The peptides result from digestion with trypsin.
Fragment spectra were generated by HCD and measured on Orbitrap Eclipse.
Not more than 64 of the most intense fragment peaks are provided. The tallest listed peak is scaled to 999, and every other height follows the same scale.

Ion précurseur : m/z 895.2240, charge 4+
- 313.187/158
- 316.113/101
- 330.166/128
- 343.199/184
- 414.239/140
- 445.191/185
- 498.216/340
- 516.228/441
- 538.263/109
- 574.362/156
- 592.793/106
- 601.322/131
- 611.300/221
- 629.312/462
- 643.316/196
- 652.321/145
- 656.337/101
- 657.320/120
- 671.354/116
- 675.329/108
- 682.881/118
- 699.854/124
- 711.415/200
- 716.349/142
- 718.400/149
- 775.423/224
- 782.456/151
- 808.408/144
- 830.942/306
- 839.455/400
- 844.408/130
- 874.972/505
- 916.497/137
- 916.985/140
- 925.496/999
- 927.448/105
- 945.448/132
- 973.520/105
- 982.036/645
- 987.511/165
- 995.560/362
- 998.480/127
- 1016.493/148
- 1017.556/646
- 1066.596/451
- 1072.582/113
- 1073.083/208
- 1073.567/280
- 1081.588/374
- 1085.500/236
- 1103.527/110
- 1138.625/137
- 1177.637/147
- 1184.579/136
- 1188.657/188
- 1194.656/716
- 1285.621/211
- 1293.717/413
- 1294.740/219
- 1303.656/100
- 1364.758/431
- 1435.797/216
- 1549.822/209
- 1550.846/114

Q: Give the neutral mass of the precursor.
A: That works out to 3576.867 Da: (m/z − 1.00728) × 4.

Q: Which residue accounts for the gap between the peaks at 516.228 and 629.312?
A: The residue matching the gap of 113.084 is leucine or isoleucine (L/I), residue mass 113.084.

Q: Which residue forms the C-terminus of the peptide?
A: K, lysine.

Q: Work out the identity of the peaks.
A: {"y18++": 925.496, "y11": 1194.656, "y20++": 1017.556, "y19++": 982.036, "y17++": 874.972, "b6": 629.312, "y10": 1066.596, "b5": 516.228, "y13": 1364.758, "y12": 1293.717, "y16++": 839.455, "y21++": 1081.588, "y9": 995.560, "b5-H2O": 498.216, "y16-NH3++": 830.942, "b11-H2O": 1085.500, "y15++": 775.423, "b6-H2O": 611.300, "y14": 1435.797, "b13-H2O": 1285.621, "y15": 1549.822, "y21-NH3++": 1073.083, "y6": 711.415, "y23++": 1188.657, "b4": 445.191, "internal-TLQ": 343.199, "internal-LQA": 313.187, "y5": 574.362, "y7": 782.456, "y14++": 718.400, "b10": 1016.493, "y11-NH3": 1177.637, "b7": 716.349, "y18-NH3++": 916.985, "y18-H2O++": 916.497, "b12-H2O": 1184.579, "b9": 945.448, "a6": 601.322, "b8": 844.408, "b3": 330.166, "b10-H2O": 998.480, "y13++": 682.881, "y21-H2O++": 1072.582, "b11": 1103.527, "b9-H2O": 927.448, "y19-NH3++": 973.520, "internal-EDA": 316.113}

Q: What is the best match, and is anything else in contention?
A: SLEDALSQTASVTLQAITAQNAAVQAVNAHSNILK
Assignment confidence: 99%